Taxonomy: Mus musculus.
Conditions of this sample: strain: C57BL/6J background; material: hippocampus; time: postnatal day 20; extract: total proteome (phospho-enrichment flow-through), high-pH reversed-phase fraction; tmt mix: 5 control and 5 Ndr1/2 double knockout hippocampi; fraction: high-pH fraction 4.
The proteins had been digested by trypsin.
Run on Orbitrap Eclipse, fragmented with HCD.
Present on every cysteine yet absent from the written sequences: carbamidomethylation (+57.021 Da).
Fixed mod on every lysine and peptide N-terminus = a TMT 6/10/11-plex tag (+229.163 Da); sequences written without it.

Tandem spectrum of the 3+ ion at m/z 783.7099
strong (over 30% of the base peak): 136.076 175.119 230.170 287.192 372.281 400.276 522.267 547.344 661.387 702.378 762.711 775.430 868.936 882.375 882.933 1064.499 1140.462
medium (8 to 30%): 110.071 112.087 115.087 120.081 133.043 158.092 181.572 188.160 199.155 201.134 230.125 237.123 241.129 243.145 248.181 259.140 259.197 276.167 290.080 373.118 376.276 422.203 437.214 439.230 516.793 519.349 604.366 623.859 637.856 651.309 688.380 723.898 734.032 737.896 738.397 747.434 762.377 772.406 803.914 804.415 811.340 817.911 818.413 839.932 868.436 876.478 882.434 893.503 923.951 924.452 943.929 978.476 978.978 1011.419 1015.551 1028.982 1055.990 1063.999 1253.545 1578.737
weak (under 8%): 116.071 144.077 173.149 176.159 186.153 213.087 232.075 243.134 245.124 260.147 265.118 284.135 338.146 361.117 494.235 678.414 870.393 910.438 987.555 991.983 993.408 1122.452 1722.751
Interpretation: GLFGGNTRIEEACEM(ox)YTR
Match confidence: 99%
Molecular formula: C96[13C]4H158N27[15N]O33S2
Matched intensity: 59%
Bonds covered: 16 of 17
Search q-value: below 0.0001
From protein: Beta-soluble NSF attachment protein (Napb, P28663)
Position in protein: 30-47
Species: Mus musculus
Precursor neutral mass: 2348.108 Da
Order not shown by the fragments: I9-E10
Annotated peaks:
112.087 immonium R-NH3
120.081 immonium F
133.043 immonium C(cam)
136.076 immonium Y
158.092 y1-NH3+
175.119 y1+
230.170 tag ion
259.140 y2-NH3+
259.197 a1+
276.167 y2+
287.192 b1+
361.117 internal EAC
372.281 a2+
400.276 b2+
422.203 y3-NH3+
439.230 y3+
516.793 b8++
519.349 a3+
522.267 y4-CH4SO+
547.344 b3+
604.366 b4+
637.856 b10++
651.309 y5-CH4SO+
661.387 b5+
702.378 b11++
737.896 b12++
738.397 b12++ M+1
747.434 a6+
762.377 parent-CH4SO+++
775.430 b6+
811.340 y6-CH4SO+
817.911 b13++
818.413 b13++ M+1
876.478 b7+
882.375 y7-CH4SO+
882.434 b14++
882.933 b14++ M+1
1011.419 y8-CH4SO+
1015.551 b8-NH3+
1140.462 y9-CH4SO+
1253.545 y10-CH4SO+